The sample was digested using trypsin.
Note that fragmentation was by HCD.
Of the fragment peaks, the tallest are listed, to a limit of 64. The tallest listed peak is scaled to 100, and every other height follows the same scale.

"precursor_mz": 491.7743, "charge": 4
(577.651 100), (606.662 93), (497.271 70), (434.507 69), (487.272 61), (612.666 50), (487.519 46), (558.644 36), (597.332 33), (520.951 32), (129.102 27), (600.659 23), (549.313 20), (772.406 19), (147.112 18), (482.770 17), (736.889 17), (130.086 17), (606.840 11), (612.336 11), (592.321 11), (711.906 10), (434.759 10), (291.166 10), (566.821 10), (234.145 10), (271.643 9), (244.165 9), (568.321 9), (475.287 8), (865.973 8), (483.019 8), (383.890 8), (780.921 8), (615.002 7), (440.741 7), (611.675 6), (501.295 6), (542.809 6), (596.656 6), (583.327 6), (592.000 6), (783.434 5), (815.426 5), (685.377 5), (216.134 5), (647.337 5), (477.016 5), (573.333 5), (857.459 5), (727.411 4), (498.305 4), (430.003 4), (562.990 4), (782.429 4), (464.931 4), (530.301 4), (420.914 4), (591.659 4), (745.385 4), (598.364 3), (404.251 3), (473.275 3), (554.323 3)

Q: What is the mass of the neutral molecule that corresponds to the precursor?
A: It is 1963.068 Da, since (m/z − 1.00728) × 4 gives that value.

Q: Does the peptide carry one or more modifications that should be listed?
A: No.

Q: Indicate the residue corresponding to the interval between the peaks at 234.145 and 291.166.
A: gap=57.021; residue=glycine (G); residue mass=57.021

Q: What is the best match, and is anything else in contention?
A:
- NDRRPIQIRPAGDALGSK	99%

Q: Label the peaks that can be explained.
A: 577.651 b16+++, 606.662 b17+++, 497.271 b13+++, 434.507 y16++++, 487.272 p-H2O++++, 487.519 p-NH3++++, 558.644 b15+++, 520.951 b14+++, 129.102 y1-H2O+, 772.406 b14-NH3++, 147.112 y1+, 736.889 b13-NH3++, 130.086 y1-NH3+, 606.840 y12++, 711.906 y14++, 434.759 y16++++ 13C, 291.166 y3+, 566.821 b9-NH3++, 234.145 y2+, 271.643 b4++, 475.287 y5+, 865.973 b16++, 383.890 b9+++, 780.921 b14++, 440.741 b7++, 542.809 y11++, 815.426 y9+, 216.134 y2-H2O+, 647.337 y7+, 857.459 b16-NH3++, 404.251 y4+